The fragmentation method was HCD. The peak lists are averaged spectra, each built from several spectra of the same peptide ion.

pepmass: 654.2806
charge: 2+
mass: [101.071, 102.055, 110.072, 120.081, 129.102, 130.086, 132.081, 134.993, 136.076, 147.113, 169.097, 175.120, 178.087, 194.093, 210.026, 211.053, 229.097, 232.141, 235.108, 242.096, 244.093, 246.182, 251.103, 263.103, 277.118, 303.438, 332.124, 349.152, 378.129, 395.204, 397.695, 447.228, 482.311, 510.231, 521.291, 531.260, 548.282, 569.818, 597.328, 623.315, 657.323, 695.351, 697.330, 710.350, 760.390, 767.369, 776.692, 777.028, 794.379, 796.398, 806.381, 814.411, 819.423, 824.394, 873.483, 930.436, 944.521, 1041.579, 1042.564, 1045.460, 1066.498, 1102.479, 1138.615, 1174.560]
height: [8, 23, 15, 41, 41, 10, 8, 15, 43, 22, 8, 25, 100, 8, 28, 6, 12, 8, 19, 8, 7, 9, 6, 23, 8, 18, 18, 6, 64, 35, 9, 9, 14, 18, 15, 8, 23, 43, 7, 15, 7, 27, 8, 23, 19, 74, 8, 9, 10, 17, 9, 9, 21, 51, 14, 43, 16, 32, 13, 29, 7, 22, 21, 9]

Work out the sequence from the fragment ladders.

The neutral mass of the precursor (m/z 654.2806, 2+) is 1306.547 Da.

The y series is read from the C-terminus and starts from water plus a proton (19.018):
y1 175.120: +156.102 = R
y2 232.141: +57.021 = G
y3 395.204: +163.063 = Y
y4 510.231: +115.027 = D
y5 623.315: +113.084 = L/I
y6 710.350: +87.035 = S
y7 767.369: +57.019 = G
y8 930.436: +163.067 = Y
y9 1045.460: +115.024 = D
y10 1102.479: +57.019 = G
Delta mass, final y ion to intact peptide (MH+): 205.07 = F with the terminal +58.01

b-ion ladder, read starting at the N-terminus, from a single proton (1.007):
b2 263.103: +262.096 = a gap (could be D + F, or M + M, in either order)
b3 378.129: +115.026 = D

Matched peptide: (cm)-FGDYGSIDYGR. Calculated mass: 1306.547 Da. The mass differences alone cannot distinguish L from I.

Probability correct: 99%
Labelled peaks: [(120.081, "Imm-F"), (136.076, "Imm-Y"), (175.120, "y_1"), (178.087, "a_1"), (232.141, "y_2"), (235.108, "a_2"), (263.103, "b_2"), (378.129, "b_3"), (395.204, "y_3"), (510.231, "y_4"), (623.315, "y_5"), (710.350, "y_6"), (767.369, "y_7"), (930.436, "y_8"), (1045.460, "y_9"), (1102.479, "y_10")]